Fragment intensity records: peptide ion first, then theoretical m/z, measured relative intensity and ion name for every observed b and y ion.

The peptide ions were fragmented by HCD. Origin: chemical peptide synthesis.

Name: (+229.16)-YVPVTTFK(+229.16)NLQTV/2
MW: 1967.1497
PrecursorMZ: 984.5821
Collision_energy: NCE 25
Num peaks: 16
347.193 56 y3
393.234 98 b1
492.302 366 b2
690.408 70 y10^2
697.926 225 b8^2
754.948 267 b9^2
789.471 253 b5
811.490 591 b10^2
875.519 999 b11^2
890.518 113 b6
926.043 549 b12^2
931.577 169 y6
1037.587 70 b7
1078.646 84 y7
1179.693 155 y8
1476.862 155 y11

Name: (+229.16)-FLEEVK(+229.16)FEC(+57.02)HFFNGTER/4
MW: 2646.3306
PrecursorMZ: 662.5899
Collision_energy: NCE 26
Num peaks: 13
504.238 166 y8^2
576.274 333 y5
584.254 500 y9^2
593.316 999 b10^3
602.871 333 b6^2
633.984 166 y13^3
642.339 999 b11^3
691.362 333 b12^3
723.342 833 y6
740.926 666 b8^2
820.942 500 b9^2
870.410 500 y7
889.471 166 b10^2

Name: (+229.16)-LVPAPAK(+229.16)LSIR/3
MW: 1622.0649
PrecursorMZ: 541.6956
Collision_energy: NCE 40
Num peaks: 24
175.119 410 y1
288.203 50 y2
343.254 819 b1
375.235 40 y3
423.292 10 y5^2
442.323 849 b2
488.319 50 y4
507.337 360 y7^2
539.375 20 b3
542.856 90 y8^2
568.384 170 b7^2
591.382 999 y9^2
610.413 270 b4
624.926 70 b8^2
640.916 240 y10^2
668.442 130 b9^2
724.984 50 b10^2
778.502 20 b6
845.577 20 y5
916.614 30 y6
1013.667 200 y7
1084.704 80 y8
1181.757 390 y9
1280.825 20 y10

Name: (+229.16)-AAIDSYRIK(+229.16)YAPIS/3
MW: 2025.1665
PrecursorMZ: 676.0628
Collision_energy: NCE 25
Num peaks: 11
301.207 50 b1
316.187 140 y3
372.244 30 b2
387.224 10 y4
485.328 10 b3
503.780 40 b7^2
560.322 20 b8^2
600.355 719 b4
713.916 999 y10^2
856.001 70 b11^2
863.490 50 y13^2

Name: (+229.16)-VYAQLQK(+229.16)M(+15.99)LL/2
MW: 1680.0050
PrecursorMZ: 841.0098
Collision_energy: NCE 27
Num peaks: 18
329.239 749 b1
392.221 40 y3
492.302 300 b2
563.339 260 b3
645.403 370 b7^2
676.894 70 y9^2
691.398 240 b4
718.920 490 b8^2
749.479 130 y4
775.462 999 b9^2
804.482 230 b5
877.538 200 y5
932.540 120 b6
990.622 120 y6
1118.681 100 y7
1189.718 90 y8
1289.798 60 b7
1352.781 290 y9

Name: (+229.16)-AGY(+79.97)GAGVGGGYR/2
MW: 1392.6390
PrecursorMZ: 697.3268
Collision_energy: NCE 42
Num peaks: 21
175.119 999 y1
301.207 609 b1
338.182 150 y2
358.229 370 b2
395.204 190 y3
452.225 220 y4
509.247 420 y5
601.258 210 b3
608.315 130 y6
658.280 290 b4
665.337 220 y7
729.317 270 b5
736.374 110 y8
786.339 559 b6
793.395 210 y9
885.407 120 b7
942.428 80 b8
999.450 70 b9
1036.425 20 y10
1056.471 80 b10
1093.446 130 y11

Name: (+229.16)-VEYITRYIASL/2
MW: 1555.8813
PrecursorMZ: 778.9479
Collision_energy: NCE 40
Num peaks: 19
132.102 80 y1
219.134 190 y2
290.171 40 y3
329.239 360 b1
458.281 500 b2
496.292 410 b6^2
577.824 140 b7^2
621.345 589 b3
634.366 150 b8^2
669.885 130 b9^2
713.401 120 b10^2
722.420 999 y6
734.429 619 b4
823.467 120 y7
835.476 120 b5
936.551 60 y8
1099.615 170 y9
1228.657 170 y10
1267.725 20 b8

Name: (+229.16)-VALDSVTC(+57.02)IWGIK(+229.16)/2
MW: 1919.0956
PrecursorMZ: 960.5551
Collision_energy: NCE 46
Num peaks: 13
329.239 999 b1
376.276 539 y1
400.276 799 b2
489.360 130 y2
513.360 240 b3
546.381 270 y3
628.387 829 b4
715.419 440 b5
732.461 130 y4
814.487 130 b6
845.545 20 y5
915.535 80 b7
1075.566 30 b8

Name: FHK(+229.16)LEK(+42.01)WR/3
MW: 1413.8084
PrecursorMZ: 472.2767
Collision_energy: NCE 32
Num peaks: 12
175.119 130 y1
285.135 420 b2
321.700 370 b3^2
361.198 30 y2
378.242 40 b4^2
442.763 50 b5^2
527.816 30 b6^2
531.304 140 y3
565.848 999 y6^2
634.377 90 y7^2
660.346 160 y4
773.430 270 y5

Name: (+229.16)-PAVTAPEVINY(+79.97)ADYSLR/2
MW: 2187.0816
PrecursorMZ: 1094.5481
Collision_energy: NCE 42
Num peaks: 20
175.119 480 y1
288.203 100 y2
327.223 60 b1
375.235 130 y3
398.260 999 b2
497.328 599 b3
538.298 879 y4
598.376 500 b4
653.325 70 y5
669.413 320 b5
724.362 50 y6
895.509 200 b7
967.392 30 y7
994.577 80 b8
1081.435 40 y8
1107.661 20 b9
1194.519 30 y9
1293.588 30 y10
1519.683 70 y12
1590.720 30 y13

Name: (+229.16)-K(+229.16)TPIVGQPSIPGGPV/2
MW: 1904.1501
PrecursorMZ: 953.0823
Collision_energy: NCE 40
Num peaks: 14
215.139 999 y2
272.160 390 y3
329.182 120 y4
426.235 739 y5
539.319 20 y6
587.428 340 b1
591.884 490 b7^2
683.927 60 b9^2
688.476 240 b2
898.613 160 b4
997.681 130 b5
1054.703 100 b6
1182.761 150 b7
1366.846 50 b9

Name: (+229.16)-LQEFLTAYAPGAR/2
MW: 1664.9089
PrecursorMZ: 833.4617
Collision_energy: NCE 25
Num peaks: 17
175.119 490 y1
343.254 999 b1
400.230 699 y4
600.355 709 b3
634.331 270 y6
705.368 300 y7
747.424 380 b4
806.416 519 y8
860.508 430 b5
919.500 410 y9
961.556 320 b6
1032.593 340 b7
1066.568 629 y10
1195.611 799 y11
1266.693 969 b9
1323.669 829 y12
1491.804 200 b12

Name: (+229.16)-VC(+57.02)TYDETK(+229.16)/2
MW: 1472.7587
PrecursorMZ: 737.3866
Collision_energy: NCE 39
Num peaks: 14
329.239 999 b1
376.276 699 y1
477.323 659 y2
489.269 460 b2
590.317 340 b3
606.366 929 y3
721.393 330 y4
753.380 210 b4
868.407 969 b5
884.456 270 y5
985.504 230 y6
997.450 320 b6
1098.497 180 b7
1145.535 509 y7

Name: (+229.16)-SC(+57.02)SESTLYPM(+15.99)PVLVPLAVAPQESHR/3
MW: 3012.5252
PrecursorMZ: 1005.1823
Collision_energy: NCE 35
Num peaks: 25
175.119 60 y1
312.178 20 y2
317.202 10 b1
399.210 60 y3
477.233 20 b2
528.253 10 y4
554.299 60 y10^2
564.265 30 b3
602.825 10 y11^2
693.307 120 b4
753.364 200 y6
780.340 90 b5
824.401 130 y7
881.387 320 b6
923.469 90 y8
994.471 639 b7
1107.591 40 y10
1157.535 669 b8
1204.643 999 y11
1254.587 20 b9
1303.712 160 y12
1401.623 70 b10
1416.796 120 y13
1515.864 10 y14
1612.917 100 y15